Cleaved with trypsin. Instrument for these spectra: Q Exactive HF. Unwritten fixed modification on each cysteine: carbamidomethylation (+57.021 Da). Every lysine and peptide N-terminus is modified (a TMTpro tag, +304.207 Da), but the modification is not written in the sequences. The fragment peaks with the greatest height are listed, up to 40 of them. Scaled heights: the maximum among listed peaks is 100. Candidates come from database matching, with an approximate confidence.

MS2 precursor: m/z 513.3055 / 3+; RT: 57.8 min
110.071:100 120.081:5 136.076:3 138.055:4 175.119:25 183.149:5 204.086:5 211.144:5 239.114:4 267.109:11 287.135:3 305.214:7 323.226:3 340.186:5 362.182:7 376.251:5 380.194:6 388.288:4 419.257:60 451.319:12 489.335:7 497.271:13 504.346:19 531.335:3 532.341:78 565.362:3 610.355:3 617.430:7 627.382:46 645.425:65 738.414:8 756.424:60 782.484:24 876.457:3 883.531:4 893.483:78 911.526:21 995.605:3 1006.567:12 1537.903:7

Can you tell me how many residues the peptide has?
Number of residues: 10.

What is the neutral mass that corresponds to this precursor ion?
That works out to 1536.895 Da: (m/z − 1.00728) × 3.

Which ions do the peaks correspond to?
175.119: y1; 627.382: y5; 756.424: y6; 893.483: y7; 1006.567: y8; 419.257: b1; 532.341: b2; 645.425: b3; 782.484: b4; 911.526: b5; 287.135: y2-NH3; 497.271: y4-NH3; 610.355: y5-NH3; 738.414: y6-H2O; 876.457: y7-NH3; 504.346: a2; 617.430: a3; 883.531: a5; 1537.903: p; 183.149: int. LP-CO; 211.144: int. LP; 239.114: int. HE-CO; 267.109: int. HE; 340.186: int. ELP; 362.182: int. IHE-H2O; 380.194: int. IHE; 110.071: imm(H); 305.214: tag ion

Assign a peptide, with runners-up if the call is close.
NIIHELPLER
Match probability: 0.99

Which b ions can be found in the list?
b1, b2, b3, b4 and b5.

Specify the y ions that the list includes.
y1, y5, y6, y7 and y8.

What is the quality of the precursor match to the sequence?
Theoretical m/z = 513.3056, thus error = -0.1 ppm.